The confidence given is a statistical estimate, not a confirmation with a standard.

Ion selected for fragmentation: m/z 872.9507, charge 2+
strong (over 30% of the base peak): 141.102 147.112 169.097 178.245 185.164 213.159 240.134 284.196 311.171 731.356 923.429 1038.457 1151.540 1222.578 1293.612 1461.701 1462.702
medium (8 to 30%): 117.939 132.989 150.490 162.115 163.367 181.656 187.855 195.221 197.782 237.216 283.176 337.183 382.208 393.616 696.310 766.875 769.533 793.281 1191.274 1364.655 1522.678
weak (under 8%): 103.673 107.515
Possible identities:
  VIAPAAAIDNLC[Cysteinyl]DLVK | 85%
Mods: cysteinylation on C12 | Elemental formula: C75H129N19O24S2 | Calculated mass: 1743.8899 Da | Bond coverage: 10 of 15 | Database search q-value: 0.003 | Precursor neutral mass: 1743.887 Da | Order not fixed by the main ion series: V1-I2, N10-L11, C12-V15
Explained peaks:
  311.171 int APAA
  213.159 b2
  185.164 a2
  240.134 int APA
  169.097 int AP
  1151.540 y9
  1038.457 y8
  1222.578 y10
  1462.702 y13+i
  1293.612 y11
  141.102 int AP-CO
  731.356 y13^2
  1461.701 y13
  923.429 y7
  147.112 y1
  284.196 b3
  1364.655 y12
  766.875 y14^2
  696.310 y5

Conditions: The specimen is from Prevotella intermedia ATCC 25611 = DSM 20706. Conditions of this sample: strain: ATCC 25611. The protein sample was treated with trypsin for digestion. Measurements were performed with Orbitrap Fusion Lumos as the instrument.